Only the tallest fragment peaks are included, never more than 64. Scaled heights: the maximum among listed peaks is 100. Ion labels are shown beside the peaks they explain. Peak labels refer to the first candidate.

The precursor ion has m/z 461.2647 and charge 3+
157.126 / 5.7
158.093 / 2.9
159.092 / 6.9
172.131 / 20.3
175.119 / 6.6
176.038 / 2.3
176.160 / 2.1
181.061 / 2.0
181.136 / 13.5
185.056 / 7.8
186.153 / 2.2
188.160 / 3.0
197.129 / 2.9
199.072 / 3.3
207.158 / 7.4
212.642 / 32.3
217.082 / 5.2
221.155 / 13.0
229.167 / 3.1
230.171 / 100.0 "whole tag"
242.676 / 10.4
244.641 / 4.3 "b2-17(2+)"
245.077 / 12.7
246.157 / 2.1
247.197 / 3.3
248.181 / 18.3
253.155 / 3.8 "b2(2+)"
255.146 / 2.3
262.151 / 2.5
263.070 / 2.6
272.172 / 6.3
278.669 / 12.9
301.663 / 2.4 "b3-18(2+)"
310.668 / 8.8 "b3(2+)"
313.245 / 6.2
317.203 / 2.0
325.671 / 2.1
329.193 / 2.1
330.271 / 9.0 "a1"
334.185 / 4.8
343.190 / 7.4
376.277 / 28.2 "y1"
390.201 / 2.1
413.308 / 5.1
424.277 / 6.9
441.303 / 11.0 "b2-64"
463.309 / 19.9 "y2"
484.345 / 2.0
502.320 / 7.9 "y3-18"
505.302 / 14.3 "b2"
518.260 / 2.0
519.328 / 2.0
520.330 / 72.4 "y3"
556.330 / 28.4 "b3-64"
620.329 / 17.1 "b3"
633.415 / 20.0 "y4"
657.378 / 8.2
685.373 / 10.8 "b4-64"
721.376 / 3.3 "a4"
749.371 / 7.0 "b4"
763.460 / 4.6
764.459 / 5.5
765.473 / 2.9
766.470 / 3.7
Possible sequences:
1. K[+229.1629]M[+15.9949]DELGSK[+229.1629] 80%

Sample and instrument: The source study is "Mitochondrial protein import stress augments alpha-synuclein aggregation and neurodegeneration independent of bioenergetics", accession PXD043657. The sample under study is from Mus musculus. Experimental condition: material: spinal cord, Triton X-100 insoluble fraction; extract: 0.5% Triton X-100 insoluble fraction. The proteins underwent trypsin digestion. Instrument of acquisition: Orbitrap Fusion Lumos.